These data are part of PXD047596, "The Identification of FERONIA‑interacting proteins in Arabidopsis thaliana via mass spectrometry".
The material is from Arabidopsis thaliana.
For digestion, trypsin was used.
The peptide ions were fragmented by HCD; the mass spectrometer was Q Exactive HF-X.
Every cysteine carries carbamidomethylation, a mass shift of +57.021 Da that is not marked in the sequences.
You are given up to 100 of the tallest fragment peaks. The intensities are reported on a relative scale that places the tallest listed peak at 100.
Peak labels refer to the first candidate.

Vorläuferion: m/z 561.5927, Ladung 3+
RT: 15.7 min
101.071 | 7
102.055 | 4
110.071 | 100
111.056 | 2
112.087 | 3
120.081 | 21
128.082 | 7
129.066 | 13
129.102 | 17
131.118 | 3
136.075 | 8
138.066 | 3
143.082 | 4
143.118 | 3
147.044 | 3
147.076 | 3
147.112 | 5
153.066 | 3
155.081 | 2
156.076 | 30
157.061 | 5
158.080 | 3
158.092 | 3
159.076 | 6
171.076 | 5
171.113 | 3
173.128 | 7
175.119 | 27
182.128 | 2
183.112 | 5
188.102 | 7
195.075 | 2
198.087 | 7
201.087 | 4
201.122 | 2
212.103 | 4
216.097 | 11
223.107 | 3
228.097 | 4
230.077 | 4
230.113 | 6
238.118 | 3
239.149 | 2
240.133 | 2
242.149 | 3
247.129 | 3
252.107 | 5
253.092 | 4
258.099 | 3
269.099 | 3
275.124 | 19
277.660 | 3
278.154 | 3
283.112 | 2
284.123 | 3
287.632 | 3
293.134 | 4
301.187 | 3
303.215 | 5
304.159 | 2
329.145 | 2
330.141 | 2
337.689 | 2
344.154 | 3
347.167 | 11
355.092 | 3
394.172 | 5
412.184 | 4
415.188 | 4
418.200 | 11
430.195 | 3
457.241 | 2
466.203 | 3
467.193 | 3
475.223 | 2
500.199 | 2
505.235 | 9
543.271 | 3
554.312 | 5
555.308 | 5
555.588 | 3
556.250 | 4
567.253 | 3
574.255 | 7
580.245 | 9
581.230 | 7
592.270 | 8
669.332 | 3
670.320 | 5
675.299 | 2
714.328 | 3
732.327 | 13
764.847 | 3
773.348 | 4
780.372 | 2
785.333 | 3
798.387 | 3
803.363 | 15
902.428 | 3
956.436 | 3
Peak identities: 147.112: y1 | 303.215: y2 | 555.308: y4 | 278.154: y4++ | 670.320: y5 | 798.387: y6 | 956.436: y8 | 773.348: y13++ | 252.107: b2 | 466.203: b4 | 580.245: b5 | 129.102: y1-H2O | 780.372: y6-H2O | 764.847: y13-NH3++ | 555.588: p-H2O+++ | 329.145: int(NDV) | 101.071: immonium Q | 110.071: immonium H | 112.087: immonium R-NH3 | 120.081: immonium F
Peptide candidates:
* HNDVNFGTQDHN[Deamidated]RK [0.65]
* HNDVN[Deamidated]FGTQDHNRK [0.10]
* HNDVNFGTQ[Deamidated]DHNRK [0.10]
Neutral mass: 1681.756 Da